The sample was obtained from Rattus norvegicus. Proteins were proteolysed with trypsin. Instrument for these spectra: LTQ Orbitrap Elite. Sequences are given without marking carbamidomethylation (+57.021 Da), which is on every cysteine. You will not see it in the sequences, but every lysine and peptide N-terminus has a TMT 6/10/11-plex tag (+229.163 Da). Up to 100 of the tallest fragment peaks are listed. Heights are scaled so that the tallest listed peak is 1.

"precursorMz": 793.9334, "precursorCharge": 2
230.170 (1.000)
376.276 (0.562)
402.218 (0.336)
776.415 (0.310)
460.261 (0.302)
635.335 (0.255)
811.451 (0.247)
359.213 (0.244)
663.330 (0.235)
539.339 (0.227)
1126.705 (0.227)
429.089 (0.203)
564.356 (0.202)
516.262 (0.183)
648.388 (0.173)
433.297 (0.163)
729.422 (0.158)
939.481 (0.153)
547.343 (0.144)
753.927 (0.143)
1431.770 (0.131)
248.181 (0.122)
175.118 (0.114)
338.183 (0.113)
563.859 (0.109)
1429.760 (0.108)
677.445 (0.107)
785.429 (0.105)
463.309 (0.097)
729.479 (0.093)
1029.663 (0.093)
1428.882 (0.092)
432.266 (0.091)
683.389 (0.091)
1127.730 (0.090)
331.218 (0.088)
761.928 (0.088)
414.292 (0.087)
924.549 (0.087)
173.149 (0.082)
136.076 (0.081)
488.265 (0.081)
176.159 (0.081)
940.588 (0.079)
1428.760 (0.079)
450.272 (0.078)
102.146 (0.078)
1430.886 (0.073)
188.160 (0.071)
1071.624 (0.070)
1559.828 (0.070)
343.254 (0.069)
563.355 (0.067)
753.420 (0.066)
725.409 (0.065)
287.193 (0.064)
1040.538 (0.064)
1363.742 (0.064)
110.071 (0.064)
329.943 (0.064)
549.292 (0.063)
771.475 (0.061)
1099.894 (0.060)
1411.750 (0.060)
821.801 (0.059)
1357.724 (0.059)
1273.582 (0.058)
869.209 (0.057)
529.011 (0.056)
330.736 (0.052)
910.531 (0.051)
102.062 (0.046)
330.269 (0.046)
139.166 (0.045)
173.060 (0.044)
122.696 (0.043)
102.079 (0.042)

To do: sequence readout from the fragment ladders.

From precursor m/z 793.9334 and charge 2+, the neutral mass comes to 1585.852 Da.

y ions in order from the C-terminus, measured from water plus a proton (19.018):
y1 376.276: +357.258 = K(+229.16)
y2 433.297: +57.021 = G
y3 547.343: +114.046 = N
y4 648.388: +101.045 = T
y5 811.451: +163.063 = Y
From the last y ion up to MH+: 775.41 = a gap, left open

b ladder (N-terminus first), start = proton (1.007):
b1 287.193: +286.186 = G with the terminal +229.16
b2 402.218: +115.025 = D
b3 516.262: +114.044 = N
b4 663.330: +147.068 = F
b5 776.415: +113.085 = L/I
b6 939.481: +163.066 = Y
b7 1040.538: +101.057 = T
Last b ion to MH+ minus water: 528.31 = a gap, left open

matched_peptide = GDNFLYTNGK; calculated_mass = 1585.851 Da. The steps do not tell L from I, so the letters chosen there are not shown by the ladders.

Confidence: 0.99
Assignments: 230.170 = intact tag; 376.276 = y(1); 402.218 = b(2); 776.415 = b(5); 635.335 = a(4); 811.451 = y(5); 663.330 = b(4); 516.262 = b(3); 648.388 = y(4); 433.297 = y(2); 939.481 = b(6); 547.343 = y(3); 785.429 = parent-17^2+; 136.076 = Imm-Y; 488.265 = a(3); 287.193 = b(1); 1040.538 = b(7)